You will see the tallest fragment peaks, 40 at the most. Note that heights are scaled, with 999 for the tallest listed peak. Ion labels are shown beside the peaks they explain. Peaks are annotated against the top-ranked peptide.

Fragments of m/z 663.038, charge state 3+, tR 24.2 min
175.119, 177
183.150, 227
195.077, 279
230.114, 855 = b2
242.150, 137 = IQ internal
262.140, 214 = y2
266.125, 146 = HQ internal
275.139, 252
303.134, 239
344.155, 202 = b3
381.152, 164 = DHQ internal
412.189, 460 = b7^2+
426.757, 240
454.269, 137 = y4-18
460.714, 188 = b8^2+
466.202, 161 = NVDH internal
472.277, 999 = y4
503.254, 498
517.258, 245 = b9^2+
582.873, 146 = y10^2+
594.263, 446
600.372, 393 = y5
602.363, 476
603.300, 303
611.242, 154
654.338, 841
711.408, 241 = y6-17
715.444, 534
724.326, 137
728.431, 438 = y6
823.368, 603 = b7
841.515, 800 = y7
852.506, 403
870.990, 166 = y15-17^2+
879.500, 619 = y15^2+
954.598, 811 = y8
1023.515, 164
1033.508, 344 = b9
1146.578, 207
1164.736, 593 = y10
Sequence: TQNVDHQPIIIQKPIDK
Assignment confidence: 0.99
Alternatives: nothing close
Elemental formula: C88H147N25O27
Theoretical neutral mass: 1986.0898 Da
Share of listed intensity explained: 62%
Bonds covered: 10 of 16
Protein: Photorhabdus luminescens subsp. laumondii TTO1 complete genome segment 1/17 (plu0005, Q7NAC9)
Precursor neutral mass: 1986.092 Da
Residues the ladder does not order: T1-Q2, V4-Q7, P14-I15, D16-K17
Looks chimeric with: EGDATHIVTNLR [z=2] - y1 175.119, y5 602.363, b6 611.242, y6 715.444, b7 724.326, y7 852.506

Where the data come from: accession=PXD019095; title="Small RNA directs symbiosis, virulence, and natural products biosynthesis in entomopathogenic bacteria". Sample: Photorhabdus laumondii. enzyme=trypsin. Which instrument? Q Exactive.